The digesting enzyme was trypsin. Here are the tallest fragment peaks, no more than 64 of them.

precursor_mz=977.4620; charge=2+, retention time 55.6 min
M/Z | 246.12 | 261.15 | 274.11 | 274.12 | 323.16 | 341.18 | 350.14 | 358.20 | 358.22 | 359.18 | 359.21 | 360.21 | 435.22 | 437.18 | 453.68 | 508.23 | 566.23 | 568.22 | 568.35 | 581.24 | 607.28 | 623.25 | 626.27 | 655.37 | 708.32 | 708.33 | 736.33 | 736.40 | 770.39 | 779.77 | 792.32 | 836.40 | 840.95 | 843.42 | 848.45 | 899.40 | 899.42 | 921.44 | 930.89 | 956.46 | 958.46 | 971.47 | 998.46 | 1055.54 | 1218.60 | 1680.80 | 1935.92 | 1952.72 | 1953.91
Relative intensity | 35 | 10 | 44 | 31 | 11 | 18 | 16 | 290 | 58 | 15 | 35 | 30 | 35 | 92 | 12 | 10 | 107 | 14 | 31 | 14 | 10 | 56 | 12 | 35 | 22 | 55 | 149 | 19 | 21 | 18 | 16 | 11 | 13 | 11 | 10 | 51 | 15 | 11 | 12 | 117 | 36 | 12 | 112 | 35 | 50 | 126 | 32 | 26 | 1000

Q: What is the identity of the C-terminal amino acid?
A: Lysine (K).

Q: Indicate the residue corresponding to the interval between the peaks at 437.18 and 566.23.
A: The distance between the peaks is 129.05, which fits the residue mass of glutamate (E), 129.04.

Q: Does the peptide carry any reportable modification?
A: Yes, the peptide carries carbamidomethylation on C1.

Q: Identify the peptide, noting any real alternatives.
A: C(cam)IYEGIYVGEDSPIPNK - 99%

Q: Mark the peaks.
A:
246.12 a2
274.12 b2
341.18 y3-NH3
358.20 y3
437.18 b3
566.23 b4
568.35 y5
623.25 b5
655.37 y6
708.33 a6
736.33 b6
770.39 y7
899.40 b7
956.46 y9
998.46 b8
1055.54 y10
1218.60 y11
1680.80 y15
1953.91 precursor

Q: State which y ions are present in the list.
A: y3, y5, y6, y7, y9, y10, y11 and y15.

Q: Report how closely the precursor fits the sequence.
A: Theory gives m/z 977.4668; the error is then -4.9 ppm.

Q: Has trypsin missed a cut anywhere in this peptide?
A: No.

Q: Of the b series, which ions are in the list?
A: b2, b3, b4, b5, b6, b7 and b8.